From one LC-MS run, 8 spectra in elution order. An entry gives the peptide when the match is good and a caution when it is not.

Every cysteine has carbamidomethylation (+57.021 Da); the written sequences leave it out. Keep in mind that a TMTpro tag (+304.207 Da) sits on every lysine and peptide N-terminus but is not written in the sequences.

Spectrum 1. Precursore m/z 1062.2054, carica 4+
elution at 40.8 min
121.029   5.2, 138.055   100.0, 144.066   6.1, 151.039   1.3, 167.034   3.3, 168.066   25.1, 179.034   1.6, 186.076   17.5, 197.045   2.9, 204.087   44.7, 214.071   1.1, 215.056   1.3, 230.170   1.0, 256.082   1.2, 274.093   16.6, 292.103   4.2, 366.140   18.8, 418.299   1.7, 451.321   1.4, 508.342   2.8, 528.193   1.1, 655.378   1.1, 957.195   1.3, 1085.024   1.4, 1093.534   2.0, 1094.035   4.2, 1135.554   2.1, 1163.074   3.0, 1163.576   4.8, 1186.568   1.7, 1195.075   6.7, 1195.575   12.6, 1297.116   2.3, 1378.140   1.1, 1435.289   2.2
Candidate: ISEENETTCYM(+15.99)GK plus an N-glycan near 2060 Da; its composition is open
Confidence in the match: 90%
Fragment matches:
121.029   5.2 unassigned, 138.055   100.0 ox HexNAc fragment, 144.066   6.1 ox HexNAc fragment, 151.039   1.3 unassigned, 167.034   3.3 unassigned, 168.066   25.1 ox HexNAc-2H2O, 179.034   1.6 unassigned, 186.076   17.5 ox HexNAc-H2O, 197.045   2.9 unassigned, 204.087   44.7 ox HexNAc, 214.071   1.1 unassigned, 215.056   1.3 unassigned, 230.170   1.0 unassigned, 256.082   1.2 unassigned, 274.093   16.6 ox NeuAc-H2O, 292.103   4.2 ox NeuAc, 366.140   18.8 ox HexHexNAc, 418.299   1.7 b1, 451.321   1.4 y1, 508.342   2.8 y2, 528.193   1.1 ox Hex2HexNAc, 655.378   1.1 y3, 957.195   1.3 unassigned, 1085.024   1.4 unassigned, 1093.534   2.0 Y0++, 1094.035   4.2 Y0++ M+1, 1135.554   2.1 unassigned, 1163.074   3.0 unassigned, 1163.576   4.8 unassigned, 1186.568   1.7 unassigned, 1195.075   6.7 Y1++, 1195.575   12.6 Y1++ M+1, 1297.116   2.3 unassigned, 1378.140   1.1 unassigned, 1435.289   2.2 unassigned

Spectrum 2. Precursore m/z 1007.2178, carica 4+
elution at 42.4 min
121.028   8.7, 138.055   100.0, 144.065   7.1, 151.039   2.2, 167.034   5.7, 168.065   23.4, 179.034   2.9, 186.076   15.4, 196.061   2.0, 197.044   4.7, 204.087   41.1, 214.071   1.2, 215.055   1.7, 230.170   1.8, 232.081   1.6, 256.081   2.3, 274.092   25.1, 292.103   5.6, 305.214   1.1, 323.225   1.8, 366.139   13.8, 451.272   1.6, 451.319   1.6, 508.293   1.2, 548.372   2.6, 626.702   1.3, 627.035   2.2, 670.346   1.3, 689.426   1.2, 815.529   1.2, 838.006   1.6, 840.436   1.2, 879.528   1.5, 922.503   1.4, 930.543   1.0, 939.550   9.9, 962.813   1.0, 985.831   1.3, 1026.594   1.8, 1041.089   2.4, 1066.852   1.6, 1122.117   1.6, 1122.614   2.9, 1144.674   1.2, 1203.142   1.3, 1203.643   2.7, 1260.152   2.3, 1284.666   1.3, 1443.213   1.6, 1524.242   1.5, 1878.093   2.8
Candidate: QVIQNVTHK carrying about 2351 Da of N-glycan of unsettled composition
Confidence in the match: 90%
Fragment matches:
121.028   8.7 unassigned, 138.055   100.0 ox HexNAc fragment, 144.065   7.1 ox HexNAc fragment, 151.039   2.2 unassigned, 167.034   5.7 unassigned, 168.065   23.4 ox HexNAc-2H2O, 179.034   2.9 unassigned, 186.076   15.4 ox HexNAc-H2O, 196.061   2.0 unassigned, 197.044   4.7 unassigned, 204.087   41.1 ox HexNAc, 214.071   1.2 unassigned, 215.055   1.7 unassigned, 230.170   1.8 unassigned, 232.081   1.6 unassigned, 256.081   2.3 unassigned, 274.092   25.1 ox NeuAc-H2O, 292.103   5.6 ox NeuAc, 305.214   1.1 whole tag, 323.225   1.8 unassigned, 366.139   13.8 ox HexHexNAc, 451.272   1.6 unassigned, 451.319   1.6 y1, 508.293   1.2 unassigned, 548.372   2.6 unassigned, 626.702   1.3 Y1+++, 627.035   2.2 Y1+++ M+1, 670.346   1.3 unassigned, 689.426   1.2 y3, 815.529   1.2 unassigned, 838.006   1.6 Y0++, 840.436   1.2 unassigned, 879.528   1.5 unassigned, 922.503   1.4 unassigned, 930.543   1.0 unassigned, 939.550   9.9 Y1++, 962.813   1.0 unassigned, 985.831   1.3 unassigned, 1026.594   1.8 unassigned, 1041.089   2.4 Y2++, 1066.852   1.6 unassigned, 1122.117   1.6 Y3++, 1122.614   2.9 Y3++ M+1, 1144.674   1.2 unassigned, 1203.142   1.3 Y4++, 1203.643   2.7 Y4++ M+1, 1260.152   2.3 unassigned, 1284.666   1.3 unassigned, 1443.213   1.6 unassigned, 1524.242   1.5 unassigned, 1878.093   2.8 Y1

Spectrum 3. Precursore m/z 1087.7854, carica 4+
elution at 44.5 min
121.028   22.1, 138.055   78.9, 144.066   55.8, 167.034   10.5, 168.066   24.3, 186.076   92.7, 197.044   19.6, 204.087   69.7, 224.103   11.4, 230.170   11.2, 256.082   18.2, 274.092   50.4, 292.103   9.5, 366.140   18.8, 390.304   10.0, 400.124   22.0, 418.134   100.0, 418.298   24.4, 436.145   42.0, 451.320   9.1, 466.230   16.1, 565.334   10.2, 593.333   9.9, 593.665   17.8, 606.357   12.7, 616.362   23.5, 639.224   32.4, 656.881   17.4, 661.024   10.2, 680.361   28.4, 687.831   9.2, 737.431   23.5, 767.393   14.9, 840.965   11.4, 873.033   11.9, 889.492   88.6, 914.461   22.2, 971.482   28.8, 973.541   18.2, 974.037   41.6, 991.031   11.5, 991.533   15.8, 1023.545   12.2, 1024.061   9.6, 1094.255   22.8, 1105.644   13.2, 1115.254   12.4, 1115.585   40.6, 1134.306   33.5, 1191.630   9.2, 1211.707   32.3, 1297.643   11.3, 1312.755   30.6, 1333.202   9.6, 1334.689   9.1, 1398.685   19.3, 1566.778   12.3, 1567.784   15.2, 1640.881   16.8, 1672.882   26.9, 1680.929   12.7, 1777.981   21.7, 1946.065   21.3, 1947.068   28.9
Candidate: unknown

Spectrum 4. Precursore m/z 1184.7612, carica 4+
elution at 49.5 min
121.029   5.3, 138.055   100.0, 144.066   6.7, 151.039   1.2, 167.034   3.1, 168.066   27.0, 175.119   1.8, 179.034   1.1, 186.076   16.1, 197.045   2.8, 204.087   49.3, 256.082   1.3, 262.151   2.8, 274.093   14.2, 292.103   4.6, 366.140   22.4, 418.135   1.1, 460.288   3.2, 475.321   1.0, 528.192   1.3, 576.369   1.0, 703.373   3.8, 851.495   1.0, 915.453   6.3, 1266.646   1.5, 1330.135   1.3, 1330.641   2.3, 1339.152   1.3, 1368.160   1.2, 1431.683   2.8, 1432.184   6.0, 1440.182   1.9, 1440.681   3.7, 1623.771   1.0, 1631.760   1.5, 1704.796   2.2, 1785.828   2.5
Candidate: GLTFQQN(+2075.73)ASSM(+15.99)CVPDQDTAIR isolated at M+1
Confidence in the match: 90%
Modified residues: an N-glycan of composition HexNAc4Hex6NeuAc1 on N7 and oxidation on M11; Formula: C183[13C]7H309N35[15N]2O97S2; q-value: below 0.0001
Fragment matches:
121.029   5.3 unassigned, 138.055   100.0 ox HexNAc fragment, 144.066   6.7 ox HexNAc fragment, 151.039   1.2 unassigned, 167.034   3.1 unassigned, 168.066   27.0 ox HexNAc-2H2O, 175.119   1.8 y1, 179.034   1.1 unassigned, 186.076   16.1 ox HexNAc-H2O, 197.045   2.8 unassigned, 204.087   49.3 ox HexNAc, 256.082   1.3 unassigned, 262.151   2.8 unassigned, 274.093   14.2 ox NeuAc-H2O, 292.103   4.6 ox NeuAc, 366.140   22.4 ox HexHexNAc, 418.135   1.1 unassigned, 460.288   3.2 y4, 475.321   1.0 b2, 528.192   1.3 ox Hex2HexNAc, 576.369   1.0 b3, 703.373   3.8 y6, 851.495   1.0 b5, 915.453   6.3 y8, 1266.646   1.5 unassigned, 1330.135   1.3 Y0++, 1330.641   2.3 Y0++ M+1, 1339.152   1.3 unassigned, 1368.160   1.2 unassigned, 1431.683   2.8 Y1++, 1432.184   6.0 Y1++ M+1, 1440.182   1.9 unassigned, 1440.681   3.7 unassigned, 1623.771   1.0 unassigned, 1631.760   1.5 unassigned, 1704.796   2.2 unassigned, 1785.828   2.5 unassigned

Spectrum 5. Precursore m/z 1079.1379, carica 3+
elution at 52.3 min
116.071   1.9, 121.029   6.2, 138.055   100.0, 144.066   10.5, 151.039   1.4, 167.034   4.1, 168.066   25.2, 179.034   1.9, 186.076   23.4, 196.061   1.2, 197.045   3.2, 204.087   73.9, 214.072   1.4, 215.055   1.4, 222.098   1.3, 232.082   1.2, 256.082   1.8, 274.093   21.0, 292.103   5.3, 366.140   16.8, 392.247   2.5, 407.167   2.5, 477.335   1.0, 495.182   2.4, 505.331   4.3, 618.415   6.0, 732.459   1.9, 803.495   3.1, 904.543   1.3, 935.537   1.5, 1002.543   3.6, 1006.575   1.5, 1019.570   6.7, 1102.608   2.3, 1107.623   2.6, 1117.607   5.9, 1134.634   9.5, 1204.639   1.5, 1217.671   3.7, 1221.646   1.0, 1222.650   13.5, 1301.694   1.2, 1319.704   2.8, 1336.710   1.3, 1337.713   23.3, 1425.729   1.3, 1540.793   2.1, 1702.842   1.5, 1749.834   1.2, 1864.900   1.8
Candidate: SIINATDP, glycosylated (about 2101 Da of glycan, composition uncertain)
Confidence in the match: 90%
Fragment matches:
116.071   1.9 y1, 121.029   6.2 unassigned, 138.055   100.0 ox HexNAc fragment, 144.066   10.5 ox HexNAc fragment, 151.039   1.4 unassigned, 167.034   4.1 unassigned, 168.066   25.2 ox HexNAc-2H2O, 179.034   1.9 unassigned, 186.076   23.4 ox HexNAc-H2O, 196.061   1.2 unassigned, 197.045   3.2 unassigned, 204.087   73.9 ox HexNAc, 214.072   1.4 unassigned, 215.055   1.4 unassigned, 222.098   1.3 unassigned, 232.082   1.2 unassigned, 256.082   1.8 unassigned, 274.093   21.0 ox NeuAc-H2O, 292.103   5.3 ox NeuAc, 366.140   16.8 ox HexHexNAc, 392.247   2.5 b1, 407.167   2.5 unassigned, 477.335   1.0 a2, 495.182   2.4 unassigned, 505.331   4.3 b2, 618.415   6.0 b3, 732.459   1.9 b4, 803.495   3.1 b5, 904.543   1.3 b6, 935.537   1.5 unassigned, 1002.543   3.6 b7-NH3, 1006.575   1.5 unassigned, 1019.570   6.7 b7, 1102.608   2.3 unassigned, 1107.623   2.6 unassigned, 1117.607   5.9 unassigned, 1134.634   9.5 Y0, 1204.639   1.5 unassigned, 1217.671   3.7 unassigned, 1221.646   1.0 unassigned, 1222.650   13.5 unassigned, 1301.694   1.2 unassigned, 1319.704   2.8 unassigned, 1336.710   1.3 unassigned, 1337.713   23.3 Y1, 1425.729   1.3 unassigned, 1540.793   2.1 Y2, 1702.842   1.5 Y3, 1749.834   1.2 unassigned, 1864.900   1.8 Y4

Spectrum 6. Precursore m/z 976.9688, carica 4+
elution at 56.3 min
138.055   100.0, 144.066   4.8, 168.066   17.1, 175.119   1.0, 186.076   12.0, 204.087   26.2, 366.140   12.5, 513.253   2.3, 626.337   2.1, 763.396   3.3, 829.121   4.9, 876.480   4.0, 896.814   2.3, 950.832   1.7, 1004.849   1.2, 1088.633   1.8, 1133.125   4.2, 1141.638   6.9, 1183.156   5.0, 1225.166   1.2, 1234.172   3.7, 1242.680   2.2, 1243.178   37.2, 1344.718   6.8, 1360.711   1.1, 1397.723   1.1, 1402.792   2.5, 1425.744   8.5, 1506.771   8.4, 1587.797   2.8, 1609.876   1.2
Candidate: NSFN(+1622.58)ISNLLVLHLSHNR
Confidence in the match: 90%
Modified residues: an N-glycan of composition HexNAc4Hex5 on N4; Formula: C157[13C]7H267N33[15N]2O73; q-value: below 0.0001; Species: Homo sapiens
Fragment matches:
138.055   100.0 ox HexNAc fragment, 144.066   4.8 ox HexNAc fragment, 168.066   17.1 ox HexNAc-2H2O, 175.119   1.0 y1, 186.076   12.0 ox HexNAc-H2O, 204.087   26.2 ox HexNAc, 366.140   12.5 ox HexHexNAc, 513.253   2.3 y4, 626.337   2.1 y5, 763.396   3.3 y6, 829.121   4.9 Y1+++, 876.480   4.0 y7, 896.814   2.3 Y2+++, 950.832   1.7 Y3+++, 1004.849   1.2 Y4+++, 1088.633   1.8 y9, 1133.125   4.2 unassigned, 1141.638   6.9 Y0++, 1183.156   5.0 unassigned, 1225.166   1.2 unassigned, 1234.172   3.7 unassigned, 1242.680   2.2 unassigned, 1243.178   37.2 Y1++, 1344.718   6.8 Y2++, 1360.711   1.1 unassigned, 1397.723   1.1 unassigned, 1402.792   2.5 y12, 1425.744   8.5 Y3++, 1506.771   8.4 Y4++, 1587.797   2.8 Y5++, 1609.876   1.2 unassigned

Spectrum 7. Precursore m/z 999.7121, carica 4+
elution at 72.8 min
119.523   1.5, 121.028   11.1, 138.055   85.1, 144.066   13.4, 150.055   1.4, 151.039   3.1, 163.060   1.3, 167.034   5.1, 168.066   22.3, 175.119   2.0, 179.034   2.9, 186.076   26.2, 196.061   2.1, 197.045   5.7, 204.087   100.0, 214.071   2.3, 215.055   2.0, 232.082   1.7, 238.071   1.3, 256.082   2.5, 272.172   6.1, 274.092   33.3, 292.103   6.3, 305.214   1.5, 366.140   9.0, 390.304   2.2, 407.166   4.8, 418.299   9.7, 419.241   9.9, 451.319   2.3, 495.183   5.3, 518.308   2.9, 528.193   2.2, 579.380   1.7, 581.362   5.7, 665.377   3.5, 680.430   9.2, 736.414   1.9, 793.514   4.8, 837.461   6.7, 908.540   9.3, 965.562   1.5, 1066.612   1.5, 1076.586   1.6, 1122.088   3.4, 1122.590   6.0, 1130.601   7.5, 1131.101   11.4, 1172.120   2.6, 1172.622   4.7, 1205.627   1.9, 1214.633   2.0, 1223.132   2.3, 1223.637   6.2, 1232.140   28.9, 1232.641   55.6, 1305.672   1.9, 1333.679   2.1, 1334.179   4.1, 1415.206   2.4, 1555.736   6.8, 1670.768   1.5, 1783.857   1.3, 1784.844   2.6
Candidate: IYVLDGTQNDTAFVFPR, glycosylated (about 1736 Da of glycan, composition uncertain)
Confidence in the match: 90%
Fragment matches:
119.523   1.5 unassigned, 121.028   11.1 unassigned, 138.055   85.1 ox HexNAc fragment, 144.066   13.4 ox HexNAc fragment, 150.055   1.4 unassigned, 151.039   3.1 unassigned, 163.060   1.3 unassigned, 167.034   5.1 unassigned, 168.066   22.3 ox HexNAc-2H2O, 175.119   2.0 y1, 179.034   2.9 unassigned, 186.076   26.2 ox HexNAc-H2O, 196.061   2.1 unassigned, 197.045   5.7 unassigned, 204.087   100.0 ox HexNAc, 214.071   2.3 unassigned, 215.055   2.0 unassigned, 232.082   1.7 unassigned, 238.071   1.3 unassigned, 256.082   2.5 unassigned, 272.172   6.1 y2, 274.092   33.3 ox NeuAc-H2O, 292.103   6.3 ox NeuAc, 305.214   1.5 whole tag, 366.140   9.0 ox HexHexNAc, 390.304   2.2 a1, 407.166   4.8 unassigned, 418.299   9.7 b1, 419.241   9.9 y3, 451.319   2.3 unassigned, 495.183   5.3 unassigned, 518.308   2.9 y4, 528.193   2.2 ox Hex2HexNAc, 579.380   1.7 unassigned, 581.362   5.7 b2, 665.377   3.5 y5, 680.430   9.2 b3, 736.414   1.9 y6, 793.514   4.8 b4, 837.461   6.7 y7, 908.540   9.3 b5, 965.562   1.5 b6, 1066.612   1.5 b7, 1076.586   1.6 unassigned, 1122.088   3.4 unassigned, 1122.590   6.0 unassigned, 1130.601   7.5 Y0++, 1131.101   11.4 Y0++ M+1, 1172.120   2.6 unassigned, 1172.622   4.7 unassigned, 1205.627   1.9 unassigned, 1214.633   2.0 unassigned, 1223.132   2.3 unassigned, 1223.637   6.2 unassigned, 1232.140   28.9 Y1++, 1232.641   55.6 Y1++ M+1, 1305.672   1.9 unassigned, 1333.679   2.1 Y2++, 1334.179   4.1 Y2++ M+1, 1415.206   2.4 unassigned, 1555.736   6.8 unassigned, 1670.768   1.5 unassigned, 1783.857   1.3 unassigned, 1784.844   2.6 unassigned

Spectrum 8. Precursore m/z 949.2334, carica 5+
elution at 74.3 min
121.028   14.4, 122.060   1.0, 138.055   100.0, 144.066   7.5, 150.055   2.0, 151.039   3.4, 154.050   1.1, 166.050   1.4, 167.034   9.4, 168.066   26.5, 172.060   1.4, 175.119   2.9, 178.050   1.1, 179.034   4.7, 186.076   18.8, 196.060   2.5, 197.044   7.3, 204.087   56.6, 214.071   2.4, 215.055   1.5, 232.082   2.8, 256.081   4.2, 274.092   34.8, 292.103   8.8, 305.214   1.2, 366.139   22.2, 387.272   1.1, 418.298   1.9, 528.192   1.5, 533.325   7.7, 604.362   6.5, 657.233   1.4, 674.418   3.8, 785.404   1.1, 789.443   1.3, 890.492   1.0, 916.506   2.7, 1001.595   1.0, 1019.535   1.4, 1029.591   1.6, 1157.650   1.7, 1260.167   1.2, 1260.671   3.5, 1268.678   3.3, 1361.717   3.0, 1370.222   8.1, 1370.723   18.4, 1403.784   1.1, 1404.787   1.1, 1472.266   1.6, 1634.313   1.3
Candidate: LDAPTNLQFVN(+2204.77)ETDSTVLVR isolated at M+1
Confidence in the match: 90%
Modified residues: an N-glycan of composition HexNAc4Hex5NeuAc2 on N11; Formula: C189[13C]7H319N33[15N]2O98; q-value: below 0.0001; Species: Homo sapiens
Fragment matches:
121.028   14.4 unassigned, 122.060   1.0 unassigned, 138.055   100.0 ox HexNAc fragment, 144.066   7.5 ox HexNAc fragment, 150.055   2.0 unassigned, 151.039   3.4 unassigned, 154.050   1.1 unassigned, 166.050   1.4 unassigned, 167.034   9.4 unassigned, 168.066   26.5 ox HexNAc-2H2O, 172.060   1.4 unassigned, 175.119   2.9 y1, 178.050   1.1 unassigned, 179.034   4.7 unassigned, 186.076   18.8 ox HexNAc-H2O, 196.060   2.5 unassigned, 197.044   7.3 unassigned, 204.087   56.6 ox HexNAc, 214.071   2.4 unassigned, 215.055   1.5 unassigned, 232.082   2.8 unassigned, 256.081   4.2 unassigned, 274.092   34.8 ox NeuAc-H2O, 292.103   8.8 ox NeuAc, 305.214   1.2 whole tag, 366.139   22.2 ox HexHexNAc, 387.272   1.1 y3, 418.298   1.9 b1, 528.192   1.5 ox Hex2HexNAc, 533.325   7.7 b2, 604.362   6.5 b3, 657.233   1.4 ox HexHexNAcNeuAc, 674.418   3.8 y6, 785.404   1.1 unassigned, 789.443   1.3 y7, 890.492   1.0 y8, 916.506   2.7 b6, 1001.595   1.0 a7, 1019.535   1.4 y9, 1029.591   1.6 b7, 1157.650   1.7 b8, 1260.167   1.2 unassigned, 1260.671   3.5 unassigned, 1268.678   3.3 Y0++, 1361.717   3.0 y12-H2O, 1370.222   8.1 Y1++, 1370.723   18.4 Y1++ M+1, 1403.784   1.1 b10, 1404.787   1.1 b10 M+1, 1472.266   1.6 unassigned, 1634.313   1.3 unassigned

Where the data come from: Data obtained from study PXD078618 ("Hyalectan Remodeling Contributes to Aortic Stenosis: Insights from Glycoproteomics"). Sample species: Homo sapiens. Glycoproteomic profiling of human aortic valve leaflets to study extracellular matrix and proteoglycan (hyalectan) remodeling in calcific aortic valve disease. Control valves from transplant donors were compared with noncalcified and calcified regions of diseased valves, multiplexed by TMTpro labelling with a pooled reference channel. Conditions of this sample: material: aortic valve leaflet; extract: guanidine HCl extract, glycopeptide enriched (HILIC-Z); multiplexed groups: control valve, noncalcified and calcified regions of diseased valve, pooled reference. Digestion enzyme: trypsin. Fragmentation by HCD; spectra measured on Orbitrap Ascend.